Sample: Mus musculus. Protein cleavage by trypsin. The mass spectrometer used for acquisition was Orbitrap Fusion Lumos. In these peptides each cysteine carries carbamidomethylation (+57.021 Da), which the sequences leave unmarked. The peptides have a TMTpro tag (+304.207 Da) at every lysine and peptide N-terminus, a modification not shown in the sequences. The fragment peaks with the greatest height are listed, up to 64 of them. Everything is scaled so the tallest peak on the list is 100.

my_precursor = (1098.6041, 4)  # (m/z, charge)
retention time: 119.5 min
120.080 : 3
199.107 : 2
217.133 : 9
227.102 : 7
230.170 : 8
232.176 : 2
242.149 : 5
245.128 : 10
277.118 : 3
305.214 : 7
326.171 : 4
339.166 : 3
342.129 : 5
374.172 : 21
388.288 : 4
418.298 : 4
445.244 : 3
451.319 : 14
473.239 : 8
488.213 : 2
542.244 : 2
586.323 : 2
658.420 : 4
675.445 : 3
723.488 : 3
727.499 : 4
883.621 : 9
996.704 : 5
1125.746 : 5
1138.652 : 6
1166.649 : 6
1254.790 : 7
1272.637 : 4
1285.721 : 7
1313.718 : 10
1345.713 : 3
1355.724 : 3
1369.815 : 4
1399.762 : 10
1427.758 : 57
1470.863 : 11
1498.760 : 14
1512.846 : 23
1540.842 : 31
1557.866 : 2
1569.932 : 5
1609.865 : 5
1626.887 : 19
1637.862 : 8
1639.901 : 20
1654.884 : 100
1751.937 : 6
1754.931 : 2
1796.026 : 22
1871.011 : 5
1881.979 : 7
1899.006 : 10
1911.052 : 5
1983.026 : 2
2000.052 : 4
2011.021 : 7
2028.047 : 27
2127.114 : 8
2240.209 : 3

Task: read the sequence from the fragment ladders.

The precursor, m/z 1098.6041 with charge state 4+, has neutral mass 4390.387 Da.

Stepping through the y ions from the C-terminus, beginning from water plus a proton (19.018):
y1 451.319: +432.301 = K(+304.21)
y2 883.621: +432.302 = K(+304.21)
y3 996.704: +113.083 = L/I
y4 1125.746: +129.042 = E
y5 1254.790: +129.044 = E
y6 1369.815: +115.025 = D
y7 1470.863: +101.048 = T
y8 1569.932: +99.069 = V
y10 1796.026: +226.094 = a gap consistent with E + P
y11 1911.052: +115.026 = D
Beyond the last y ion, up to the whole peptide (MH+): 2480.34 = a gap, left open

Reading from the N-terminal end, the b series starts at a proton (1.007):
b1 418.298: +417.291 = L/I with the terminal +304.21
b3 675.445: +257.147 = a gap consistent with R + T
b 1166.649: +491.204 = a gap, left open
b 1313.718: +147.069 = F
b 1427.758: +114.040 = N
b 1540.842: +113.084 = L/I
b 1654.884: +114.042 = N
b 1751.937: +97.053 = P
b 1899.006: +147.069 = F
b 2028.047: +129.041 = E
b 2127.114: +99.067 = V
b 2240.209: +113.095 = L/I

Given the precursor mass, the b ion at 2240.209 and the y ion at 1911.052 break bonds that are 241.14 apart: a gap consistent with L/I + Q

Putting the steps together: L[gap 257.147][gap 491.204]FNLNPFEVL[gap 241.14]D[gap 226.094]VTDEELKK. This is not a full sequence. L stands for leucine or isoleucine, which have the same mass.

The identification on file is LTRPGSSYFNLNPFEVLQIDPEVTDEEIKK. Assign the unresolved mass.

Gap 257.147 -> TR (257.149)
Gap 491.204 -> PGSSY (491.202)
Gap 241.14 -> QI (241.143)
Gap 226.094 -> PE (226.095)
Whole peptide: calculated 4390.388 Da, measured 4390.387.

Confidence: 0.99
Peak identities: 1654.884 b12, 1427.758 b10, 1540.842 b11, 2028.047 b15, 1512.846 a11, 1796.026 y10, 374.172 internal-PFE, 1626.887 a12, 451.319 y1, 1470.863 y7, 1899.006 b14, 1313.718 b9, 1399.762 a10, 245.128 internal-PF, 217.133 internal-PF-28, 883.621 y2, 1637.862 b12-17, 473.239 internal-PFEV, 2127.114 b16, 1285.721 a9, 2011.021 b15-17, 227.102 internal-PE, 305.214 tag ion, 1881.979 b14-17, 1254.790 y5, 1138.652 a8, 1751.937 b13, 1166.649 b8, 1871.011 a14, 342.129 internal-DPE, 242.149 internal-LQ, 996.704 y3, 1911.052 y11, 1569.932 y8, 1125.746 y4, 2000.052 a15, 418.298 b1, 658.420 b3-17, 326.171 internal-IDP, 1369.815 y6, 675.445 b3, 120.080 immonium F, 277.118 internal-FE, 2240.209 b17, 199.107 internal-PE-28, 586.323 internal-PFEVL, 542.244 internal-PEVTD, 488.213 internal-NPFE